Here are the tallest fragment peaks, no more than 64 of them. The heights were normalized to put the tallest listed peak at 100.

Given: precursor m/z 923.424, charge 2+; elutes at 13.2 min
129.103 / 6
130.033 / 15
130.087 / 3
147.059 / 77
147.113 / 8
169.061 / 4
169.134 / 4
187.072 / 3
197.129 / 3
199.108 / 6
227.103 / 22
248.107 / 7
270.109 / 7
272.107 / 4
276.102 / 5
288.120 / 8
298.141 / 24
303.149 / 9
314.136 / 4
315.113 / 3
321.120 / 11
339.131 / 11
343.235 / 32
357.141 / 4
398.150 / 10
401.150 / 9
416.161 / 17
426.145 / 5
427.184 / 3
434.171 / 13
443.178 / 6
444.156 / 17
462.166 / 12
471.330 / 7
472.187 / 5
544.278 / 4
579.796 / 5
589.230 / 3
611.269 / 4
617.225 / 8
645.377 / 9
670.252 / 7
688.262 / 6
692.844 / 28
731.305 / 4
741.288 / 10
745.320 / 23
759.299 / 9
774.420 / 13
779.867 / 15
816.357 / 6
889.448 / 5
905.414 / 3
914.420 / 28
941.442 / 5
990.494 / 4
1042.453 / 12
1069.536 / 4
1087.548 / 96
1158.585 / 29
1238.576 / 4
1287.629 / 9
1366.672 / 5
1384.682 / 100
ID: SEAC[Propionamide]PAAHHHPTYEPK
ID confidence: low
Measured neutral mass: 1844.833 Da
Identified fragments: 129.103 -> y1-18, 130.087 -> y1-17, 147.113 -> y1, 270.109 -> b3-18, 288.120 -> b3, 434.171 -> a4, 444.156 -> b4-18, 462.166 -> b4, 472.187 -> internal-EAC[Propionamide]P, 692.844 -> y12^2, 779.867 -> y13^2, 914.420 -> parent-18^2, 1287.629 -> y11, 1366.672 -> y12-18, 1384.682 -> y12

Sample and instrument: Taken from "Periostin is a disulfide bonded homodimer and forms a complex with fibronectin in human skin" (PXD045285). Taxonomy: Homo sapiens. The digestion used trypsin. The peptide ions were fragmented by HCD; the mass spectrometer was Orbitrap Eclipse.